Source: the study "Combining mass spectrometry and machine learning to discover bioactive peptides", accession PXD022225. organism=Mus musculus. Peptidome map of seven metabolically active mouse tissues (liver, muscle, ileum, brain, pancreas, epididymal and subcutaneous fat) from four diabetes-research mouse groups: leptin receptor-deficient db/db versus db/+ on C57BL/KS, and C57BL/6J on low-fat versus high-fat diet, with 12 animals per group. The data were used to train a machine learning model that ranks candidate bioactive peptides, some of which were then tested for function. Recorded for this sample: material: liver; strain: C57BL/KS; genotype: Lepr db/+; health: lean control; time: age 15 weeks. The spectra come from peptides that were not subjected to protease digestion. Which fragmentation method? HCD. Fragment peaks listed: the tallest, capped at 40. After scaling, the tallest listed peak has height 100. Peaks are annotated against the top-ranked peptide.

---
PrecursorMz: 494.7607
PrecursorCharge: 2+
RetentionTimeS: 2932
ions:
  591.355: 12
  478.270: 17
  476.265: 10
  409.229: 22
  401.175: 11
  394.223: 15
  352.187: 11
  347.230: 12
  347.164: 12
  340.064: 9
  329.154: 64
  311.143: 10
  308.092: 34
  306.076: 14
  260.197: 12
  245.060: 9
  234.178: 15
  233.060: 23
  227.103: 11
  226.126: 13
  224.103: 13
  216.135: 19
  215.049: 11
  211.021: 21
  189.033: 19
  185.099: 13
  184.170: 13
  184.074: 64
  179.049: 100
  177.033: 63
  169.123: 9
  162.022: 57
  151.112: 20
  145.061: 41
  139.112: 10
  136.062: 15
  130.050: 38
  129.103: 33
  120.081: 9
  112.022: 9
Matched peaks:
| m/z | ion |
|---|---|
| 260.197 | y2 |
| 347.230 | y3 |
| 478.270 | y4 |
| 591.355 | y5 |
| 409.229 | y7(2+) |
| 352.187 | y6-17(2+) |
First choice: NGPEIMSKL, highly likely
Mods: none
Formula: C42H73N11O14S
Calculated mass: 987.5059 Da
Precursor mass error: +0.9 ppm
From protein: Transitional endoplasmic reticulum ATPase (Vcp, Q01853)
Taxon: Mus musculus
Order not shown by the fragments: N1-G2, P3-E4, K8-L9